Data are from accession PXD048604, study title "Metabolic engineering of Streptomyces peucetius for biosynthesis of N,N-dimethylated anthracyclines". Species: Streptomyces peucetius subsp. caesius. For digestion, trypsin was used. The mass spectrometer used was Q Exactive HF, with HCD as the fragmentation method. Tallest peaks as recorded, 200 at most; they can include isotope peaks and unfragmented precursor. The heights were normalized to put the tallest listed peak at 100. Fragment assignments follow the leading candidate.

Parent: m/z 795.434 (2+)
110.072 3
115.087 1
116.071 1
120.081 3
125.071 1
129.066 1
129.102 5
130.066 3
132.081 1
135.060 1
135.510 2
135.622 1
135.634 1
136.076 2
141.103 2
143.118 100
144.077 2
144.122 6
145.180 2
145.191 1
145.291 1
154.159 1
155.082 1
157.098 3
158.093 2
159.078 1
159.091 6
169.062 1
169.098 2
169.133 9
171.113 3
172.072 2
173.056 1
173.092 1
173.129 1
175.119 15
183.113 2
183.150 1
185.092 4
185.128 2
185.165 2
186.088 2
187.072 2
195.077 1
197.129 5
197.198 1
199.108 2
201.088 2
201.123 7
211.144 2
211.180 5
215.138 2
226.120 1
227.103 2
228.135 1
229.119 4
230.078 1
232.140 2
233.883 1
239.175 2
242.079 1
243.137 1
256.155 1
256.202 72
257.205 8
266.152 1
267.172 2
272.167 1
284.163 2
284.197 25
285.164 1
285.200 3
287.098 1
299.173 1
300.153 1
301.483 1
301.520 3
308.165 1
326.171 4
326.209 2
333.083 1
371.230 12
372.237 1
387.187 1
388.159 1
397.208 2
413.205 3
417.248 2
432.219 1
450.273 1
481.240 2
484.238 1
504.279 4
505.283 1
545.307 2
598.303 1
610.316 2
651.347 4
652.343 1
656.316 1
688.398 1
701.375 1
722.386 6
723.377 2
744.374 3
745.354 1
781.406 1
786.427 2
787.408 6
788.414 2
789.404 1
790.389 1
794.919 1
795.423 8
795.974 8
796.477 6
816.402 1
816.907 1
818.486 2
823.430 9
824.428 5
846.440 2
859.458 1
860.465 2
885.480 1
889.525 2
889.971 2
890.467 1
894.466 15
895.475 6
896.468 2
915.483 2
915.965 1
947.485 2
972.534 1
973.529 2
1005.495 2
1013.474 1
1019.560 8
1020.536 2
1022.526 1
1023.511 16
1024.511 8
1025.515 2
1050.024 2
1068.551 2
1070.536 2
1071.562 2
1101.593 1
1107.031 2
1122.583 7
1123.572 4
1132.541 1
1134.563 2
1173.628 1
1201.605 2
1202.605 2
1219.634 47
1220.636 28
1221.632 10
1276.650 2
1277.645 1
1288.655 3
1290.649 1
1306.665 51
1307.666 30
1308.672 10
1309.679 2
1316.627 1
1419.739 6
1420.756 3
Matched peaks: F immonium = 120.081; a1+ = 143.118; a1+ iso1 = 144.122; int. AT-H2O = 155.082; int. SP-CO = 157.098; y1-NH3+ = 158.093; int. PV-CO = 169.133; b1+ = 171.113; int. AT = 173.092; int. LS-CO = 173.129; y1+ = 175.119; int. LS-H2O = 183.113; int. SP = 185.092; int. PV = 197.129; int. EA = 201.088; int. LS = 201.123; int. VE = 229.119; a2+ = 256.202; a2+ iso1 = 257.205; int. SPV-H2O = 266.152; int. SPV = 284.163; b2+ = 284.197; b2+ iso1 = 285.200; int. PVE = 326.171; b3+ = 371.230; b3+ iso1 = 372.237; int. PVEA = 397.208; int. SPVE = 413.205; y3+ = 417.248; b4-H2O+ = 450.273; y4+ = 504.279; y4+ iso1 = 505.283; y11++ = 610.316; y5+ = 651.347; y13-H2O++ = 701.375; y6+ = 722.386; p-H2O++ = 786.427; y7+ = 823.430; y7+ iso1 = 824.428; y8+ = 894.466; y8+ iso1 = 895.475; y9-H2O+ = 1005.495; y9+ = 1023.511; y9+ iso1 = 1024.511; y9+ iso2 = 1025.515; y10+ = 1122.583; b11+ = 1173.628; y11+ = 1219.634; y11+ iso1 = 1220.636; y11+ iso2 = 1221.632; y12-H2O+ = 1288.655; y12+ = 1306.665; y12+ iso1 = 1307.666; y12+ iso2 = 1308.672; y12+ iso3 = 1309.679; y13+ = 1419.739
Peptide call: (cam)-ILSPVEATAFSLER (confidence 85%); else anything else (confidence 15%)
Modifications: carbamidomethylation on the N-terminus | Bonds covered: 12 of 13 | Neutral mass: 1588.853 Da